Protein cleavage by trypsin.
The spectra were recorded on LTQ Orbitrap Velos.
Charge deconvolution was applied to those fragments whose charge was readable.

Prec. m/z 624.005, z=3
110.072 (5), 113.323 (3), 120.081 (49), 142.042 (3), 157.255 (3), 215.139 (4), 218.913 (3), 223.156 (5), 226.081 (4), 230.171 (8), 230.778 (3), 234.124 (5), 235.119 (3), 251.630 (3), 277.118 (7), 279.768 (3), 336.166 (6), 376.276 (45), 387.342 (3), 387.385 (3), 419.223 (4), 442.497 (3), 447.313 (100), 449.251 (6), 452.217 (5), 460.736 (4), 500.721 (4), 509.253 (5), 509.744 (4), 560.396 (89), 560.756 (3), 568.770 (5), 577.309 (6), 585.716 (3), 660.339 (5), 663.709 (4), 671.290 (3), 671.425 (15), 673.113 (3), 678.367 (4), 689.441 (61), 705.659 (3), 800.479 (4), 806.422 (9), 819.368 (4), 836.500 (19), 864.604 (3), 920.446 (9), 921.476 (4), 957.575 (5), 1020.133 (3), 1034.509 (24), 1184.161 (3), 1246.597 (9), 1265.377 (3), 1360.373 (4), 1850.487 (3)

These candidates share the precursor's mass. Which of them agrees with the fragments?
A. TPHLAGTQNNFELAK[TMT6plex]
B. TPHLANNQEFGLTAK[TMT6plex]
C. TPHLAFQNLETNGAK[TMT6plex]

A, which is TPHLAGTQNNFELAK[TMT6plex].

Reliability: confident, 99%
Annotation:
110.07  Imm-H
120.08  Imm-F
230.17  whole tag
235.12  internal PH
277.12  internal FE
336.17  b3
376.28  y1
447.31  y2
449.25  b4
452.22  b9-17^2
460.74  b9^2
560.40  y3
577.31  b6
660.34  b7-18
671.43  y4-18
678.37  b7
689.44  y4
806.42  b8
836.50  y5
920.45  b9
1034.51  b10